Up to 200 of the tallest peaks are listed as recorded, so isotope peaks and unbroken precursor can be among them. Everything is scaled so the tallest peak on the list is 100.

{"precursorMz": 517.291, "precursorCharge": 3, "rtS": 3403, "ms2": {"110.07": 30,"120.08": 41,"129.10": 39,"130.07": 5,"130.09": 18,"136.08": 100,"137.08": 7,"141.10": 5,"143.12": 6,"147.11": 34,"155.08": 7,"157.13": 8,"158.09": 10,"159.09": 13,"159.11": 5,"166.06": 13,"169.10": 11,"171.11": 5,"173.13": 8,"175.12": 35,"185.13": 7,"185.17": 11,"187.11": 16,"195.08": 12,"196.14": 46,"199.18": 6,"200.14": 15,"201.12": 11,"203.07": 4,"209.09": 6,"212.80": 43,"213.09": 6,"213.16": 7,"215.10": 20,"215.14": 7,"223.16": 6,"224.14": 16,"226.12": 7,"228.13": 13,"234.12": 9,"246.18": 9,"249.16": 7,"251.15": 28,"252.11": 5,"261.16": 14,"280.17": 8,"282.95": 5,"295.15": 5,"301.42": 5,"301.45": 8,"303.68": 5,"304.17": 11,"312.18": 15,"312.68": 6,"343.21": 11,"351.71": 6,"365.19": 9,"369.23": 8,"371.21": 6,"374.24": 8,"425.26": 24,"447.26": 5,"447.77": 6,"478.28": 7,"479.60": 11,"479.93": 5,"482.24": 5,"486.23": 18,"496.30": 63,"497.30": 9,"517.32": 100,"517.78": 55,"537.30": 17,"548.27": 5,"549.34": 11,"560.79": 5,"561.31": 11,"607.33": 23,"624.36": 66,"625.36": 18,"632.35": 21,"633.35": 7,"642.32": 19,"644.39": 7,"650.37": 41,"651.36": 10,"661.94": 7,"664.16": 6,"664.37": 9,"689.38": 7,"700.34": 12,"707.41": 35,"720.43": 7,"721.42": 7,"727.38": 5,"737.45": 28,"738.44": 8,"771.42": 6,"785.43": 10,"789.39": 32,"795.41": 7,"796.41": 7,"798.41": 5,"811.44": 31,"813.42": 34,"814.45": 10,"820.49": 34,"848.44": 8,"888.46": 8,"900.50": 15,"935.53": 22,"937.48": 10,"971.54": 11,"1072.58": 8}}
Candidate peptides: {"IHNLTAYLQALHR": "near certain"}
Molecular formula: C70H112N22O18
Calculated mass: 1548.8525 Da
Share of listed intensity explained: 40%
Bond coverage: 12 of 12
Order taken from the database: none
What each peak is:
m/z 175.12: y1
m/z 312.18: y2
m/z 425.26: y3
m/z 496.30: y4
m/z 624.36: y5
m/z 312.68: y5²⁺
m/z 737.45: y6
m/z 369.23: y6²⁺
m/z 900.50: y7
m/z 971.54: y8
m/z 1072.58: y9
m/z 479.60: y12³⁺
m/z 251.15: b2
m/z 365.19: b3
m/z 478.28: b4
m/z 650.37: b6
m/z 813.42: b7
m/z 158.09: y1-NH3
m/z 295.15: y2-NH3
m/z 607.33: y5-NH3
m/z 304.17: y5-NH3²⁺
m/z 720.43: y6-NH3
m/z 561.31: b5-H2O
m/z 632.35: b6-H2O
m/z 795.41: b7-H2O
m/z 223.16: a2
m/z 785.43: a7
m/z 110.07: Imm-H
m/z 136.08: Imm-Y
m/z 137.08: Imm-Y iso1
m/z 479.93: y12³⁺ iso1
m/z 497.30: y4 iso1
m/z 625.36: y5 iso1
m/z 633.35: b6-H2O iso1
m/z 651.36: b6 iso1
m/z 738.44: y6 iso1
m/z 796.41: b7-H2O iso1
Apparently also in the isolation window: VDLGLYLNK (2+, m/z 517.80): y1 147.11, b2 215.10, y2 261.16, y3 374.24, y6 707.41, y7 820.49, y8 935.53

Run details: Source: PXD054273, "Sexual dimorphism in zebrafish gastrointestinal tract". Sample organism: Danio rerio. Sample details: material: gastrointestinal tract. Protein digestion was performed with trypsin. Instrument used: Q Exactive HF. Fragmentation used: HCD.